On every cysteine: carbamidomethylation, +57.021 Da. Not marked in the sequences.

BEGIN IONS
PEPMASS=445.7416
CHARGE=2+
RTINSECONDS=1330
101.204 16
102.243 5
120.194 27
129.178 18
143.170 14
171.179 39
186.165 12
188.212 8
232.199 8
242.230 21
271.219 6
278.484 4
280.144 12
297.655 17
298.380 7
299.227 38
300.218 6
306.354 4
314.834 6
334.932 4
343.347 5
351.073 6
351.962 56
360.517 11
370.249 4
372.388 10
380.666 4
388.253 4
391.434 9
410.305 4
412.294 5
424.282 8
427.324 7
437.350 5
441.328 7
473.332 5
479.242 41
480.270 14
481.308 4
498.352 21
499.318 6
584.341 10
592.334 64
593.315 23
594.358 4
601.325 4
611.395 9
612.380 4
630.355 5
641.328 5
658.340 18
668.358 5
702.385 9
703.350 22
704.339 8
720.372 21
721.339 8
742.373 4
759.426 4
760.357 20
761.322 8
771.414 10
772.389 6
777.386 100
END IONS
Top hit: LGQLKACT
P(correct): 95%
Alternatives: n/a
Molecular formula: C37H67N11O12S
Calculated monoisotopic mass: 889.4691 Da
Precursor mass error: -0.6 ppm
Neutral mass: 889.469 Da
Fragment annotation: b6-NH3 (594.358), b6 (611.395), y6-NH3 (703.350), y6 (720.372), y7-NH3 (760.357), b7 (771.414), y7 (777.386)

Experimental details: Experimental condition: run type: standard. Fragmentation method: HCD. Source: synthetic peptides.